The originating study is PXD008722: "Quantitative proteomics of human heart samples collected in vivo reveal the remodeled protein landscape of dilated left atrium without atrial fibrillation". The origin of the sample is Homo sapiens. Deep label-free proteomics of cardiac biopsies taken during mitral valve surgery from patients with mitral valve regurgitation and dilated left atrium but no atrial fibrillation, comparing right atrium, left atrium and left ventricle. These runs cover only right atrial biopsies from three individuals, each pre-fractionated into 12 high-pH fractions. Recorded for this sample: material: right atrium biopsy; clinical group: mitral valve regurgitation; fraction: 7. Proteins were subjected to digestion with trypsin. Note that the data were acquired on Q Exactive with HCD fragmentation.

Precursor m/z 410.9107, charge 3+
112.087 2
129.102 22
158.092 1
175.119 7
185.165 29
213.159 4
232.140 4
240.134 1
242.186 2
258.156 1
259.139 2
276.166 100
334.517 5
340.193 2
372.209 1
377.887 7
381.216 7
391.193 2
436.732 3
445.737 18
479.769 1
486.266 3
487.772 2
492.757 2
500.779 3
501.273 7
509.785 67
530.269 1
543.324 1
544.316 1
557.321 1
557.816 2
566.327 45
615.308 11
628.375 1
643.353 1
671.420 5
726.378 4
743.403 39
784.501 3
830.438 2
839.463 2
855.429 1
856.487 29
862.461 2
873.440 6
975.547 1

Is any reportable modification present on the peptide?
No reportable modification.

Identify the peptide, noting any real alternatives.
VLKETIRDTR
Estimated probability: 0.99

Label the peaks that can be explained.
112.087 -> imm. R-NH3 | 158.092 -> y1-NH3 | 175.119 -> y1 | 185.165 -> a2 | 213.159 -> b2 | 242.186 -> int(LK) | 258.156 -> y2-H2O | 259.139 -> y2-NH3 | 276.166 -> y2 | 340.193 -> y8^3 | 372.209 -> y6-H2O^2 | 377.887 -> y9^3 | 381.216 -> y6^2 | 391.193 -> y3 | 436.732 -> y7-H2O^2 | 445.737 -> y7^2 | 486.266 -> int(TIRD) | 500.779 -> y8-H2O^2 | 501.273 -> y8-NH3^2 | 509.785 -> y8^2 | 530.269 -> y4-NH3 | 557.321 -> y9-H2O^2 | 557.816 -> y9-NH3^2 | 566.327 -> y9^2 | 643.353 -> y5-NH3 | 873.440 -> y7-NH3